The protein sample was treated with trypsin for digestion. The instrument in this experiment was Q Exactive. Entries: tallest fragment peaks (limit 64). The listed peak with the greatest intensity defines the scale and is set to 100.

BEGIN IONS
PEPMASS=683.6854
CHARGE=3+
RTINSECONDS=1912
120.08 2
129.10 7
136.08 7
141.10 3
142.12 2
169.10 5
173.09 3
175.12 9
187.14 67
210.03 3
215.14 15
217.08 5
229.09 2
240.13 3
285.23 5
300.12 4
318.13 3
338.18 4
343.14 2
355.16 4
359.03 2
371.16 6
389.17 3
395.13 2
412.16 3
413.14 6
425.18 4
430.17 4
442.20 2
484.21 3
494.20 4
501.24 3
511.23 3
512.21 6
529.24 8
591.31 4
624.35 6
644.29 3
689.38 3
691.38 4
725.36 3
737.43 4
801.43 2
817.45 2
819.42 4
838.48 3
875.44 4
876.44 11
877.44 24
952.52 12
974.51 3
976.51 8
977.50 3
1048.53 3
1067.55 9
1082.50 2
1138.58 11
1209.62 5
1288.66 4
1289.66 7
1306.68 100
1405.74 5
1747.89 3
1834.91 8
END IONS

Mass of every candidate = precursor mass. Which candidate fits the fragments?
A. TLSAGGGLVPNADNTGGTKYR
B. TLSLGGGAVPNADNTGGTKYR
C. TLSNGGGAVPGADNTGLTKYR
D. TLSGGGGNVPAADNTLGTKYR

The answer is D.

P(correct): 99%
Labelled peaks:
m/z 175.12: y1
m/z 338.18: y2
m/z 624.35: y5
m/z 737.43: y6
m/z 838.48: y7
m/z 952.52: y8
m/z 1067.55: y9
m/z 1138.58: y10
m/z 1209.62: y11
m/z 1306.68: y12
m/z 1405.74: y13
m/z 1747.89: y18
m/z 1834.91: y19
m/z 974.51: y20²⁺
m/z 215.14: b2
m/z 1288.66: y12-H2O
m/z 1289.66: y12-NH3
m/z 725.36: b9-H2O
m/z 187.14: a2
m/z 141.10: internal-PA-CO
m/z 169.10: internal-PA
m/z 229.09: internal-GGN
m/z 240.13: internal-PAA
m/z 355.16: internal-PAAD
m/z 136.08: immonium Y